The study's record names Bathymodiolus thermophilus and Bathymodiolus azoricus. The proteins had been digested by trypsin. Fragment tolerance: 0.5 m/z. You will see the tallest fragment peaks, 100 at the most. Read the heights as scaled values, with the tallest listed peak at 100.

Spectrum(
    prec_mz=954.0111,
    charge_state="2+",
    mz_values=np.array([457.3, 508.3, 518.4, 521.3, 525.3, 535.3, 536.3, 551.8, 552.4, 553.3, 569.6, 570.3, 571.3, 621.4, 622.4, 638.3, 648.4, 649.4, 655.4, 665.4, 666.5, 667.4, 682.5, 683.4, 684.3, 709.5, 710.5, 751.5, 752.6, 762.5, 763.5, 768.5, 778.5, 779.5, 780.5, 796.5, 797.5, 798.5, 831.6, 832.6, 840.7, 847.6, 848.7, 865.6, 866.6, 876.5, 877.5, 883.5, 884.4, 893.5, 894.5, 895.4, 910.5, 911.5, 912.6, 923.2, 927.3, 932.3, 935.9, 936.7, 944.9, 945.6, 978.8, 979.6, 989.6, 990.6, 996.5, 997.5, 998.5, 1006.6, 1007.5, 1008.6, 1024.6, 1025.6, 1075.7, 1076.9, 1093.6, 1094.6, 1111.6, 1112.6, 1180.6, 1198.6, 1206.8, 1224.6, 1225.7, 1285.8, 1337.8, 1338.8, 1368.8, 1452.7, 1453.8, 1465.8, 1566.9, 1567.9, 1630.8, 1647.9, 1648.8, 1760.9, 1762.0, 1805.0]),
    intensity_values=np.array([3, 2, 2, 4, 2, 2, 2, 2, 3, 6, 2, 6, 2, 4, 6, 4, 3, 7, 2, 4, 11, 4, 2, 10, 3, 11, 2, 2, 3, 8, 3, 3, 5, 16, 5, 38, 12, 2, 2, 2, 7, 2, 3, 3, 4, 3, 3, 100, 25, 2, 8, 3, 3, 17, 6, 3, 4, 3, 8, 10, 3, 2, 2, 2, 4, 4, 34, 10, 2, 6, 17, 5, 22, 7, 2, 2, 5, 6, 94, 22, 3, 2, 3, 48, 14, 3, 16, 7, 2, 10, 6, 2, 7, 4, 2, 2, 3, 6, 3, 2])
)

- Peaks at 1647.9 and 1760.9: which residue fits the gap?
  Delta = 113.0; match: leucine or isoleucine (L/I) (residue mass 113.1).

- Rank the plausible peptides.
  LNLNDLLDISSSTNFLK, near certain

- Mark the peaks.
  y8 at 883.5, y10 at 1111.6, y11 at 1224.6, y7 or b7 at 796.5, y9 at 996.5, y8 iso1 at 884.4, y10 iso1 at 1112.6, b9 at 1024.6, b9-NH3 at 1007.5, b8 at 911.5, y12 at 1337.8, b7-NH3 at 779.5, y11 iso1 at 1225.7, b6-NH3 at 666.5, y6 at 709.5, y9 iso1 at 997.5, b6 at 683.4, y13 at 1452.7, b8-NH3 at 894.5, b9 iso1 at 1025.6, y12 iso1 at 1338.8, y14 at 1566.9, y13 iso1 at 1453.8, y5 at 622.4, b9-H2O at 1006.6, b16 at 1760.9, b5 at 570.3, b5-NH3 at 553.3, b8 iso1 at 912.6, b7-NH3 iso1 at 780.5, b9-NH3 iso1 at 1008.6, y14 iso1 at 1567.9, b6-NH3 iso1 at 667.4, y4 at 521.3, b6-H2O at 665.4, b6 iso1 at 684.3, b11-H2O at 1180.6, b16 iso1 at 1762.0, b5-H2O at 552.4, b8-NH3 iso1 at 895.4, a7 at 768.5, b15 iso1 at 1648.8, b12 at 1285.8, b15 at 1647.9, b8-H2O at 893.5, y6 iso1 at 710.5, b15-NH3 at 1630.8, b5 iso1 at 571.3

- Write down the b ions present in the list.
  b5, b6, b8, b9, b12, b15 and b16.

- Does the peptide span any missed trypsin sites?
  Missed cleavages: none.

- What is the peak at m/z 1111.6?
  m/z: 1111.6 | Ion: y10 | Description: the last 10 residues (DISSSTNFLK), charge 1+

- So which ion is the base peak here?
  The ion observed at m/z 883.5 is y8. It represents the last 8 residues (SSSTNFLK), charge 1+.